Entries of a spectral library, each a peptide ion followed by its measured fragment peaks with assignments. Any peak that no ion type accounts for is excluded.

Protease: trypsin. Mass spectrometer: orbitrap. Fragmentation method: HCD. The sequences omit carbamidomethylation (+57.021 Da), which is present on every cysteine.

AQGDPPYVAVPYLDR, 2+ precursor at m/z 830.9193
136.076	136	imm. Y
175.118	209	y1
183.076	86	b2-NH3
200.102	315	b2
261.123	137	PY internal
355.124	45	b4-NH3
360.189	67	PYV internal
457.241	135	PPYV internal
596.822	47	y10++
645.346	999	y11++
663.345	378	y5
762.400	50	y6
833.453	312	y7
932.509	163	y8
1095.580	62	y9
1192.623	341	y10
1289.688	487	y11
How sure: confident

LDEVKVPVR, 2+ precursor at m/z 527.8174
175.118	561	y1
229.117	631	b2
371.241	438	y3
470.307	999	y4
471.270	481	y8++
598.396	471	y5
697.473	371	y6
How sure: confident

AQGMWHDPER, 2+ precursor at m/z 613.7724
175.119	285	y1
200.104	227	b2
240.096	171	b3-NH3
257.123	344	b3
401.214	999	y3
514.225	168	y8++
516.240	167	y4
569.746	197	y9-NH3++
653.300	353	y5
826.332	225	b7
839.377	411	y6
1027.439	548	y8
How sure: confident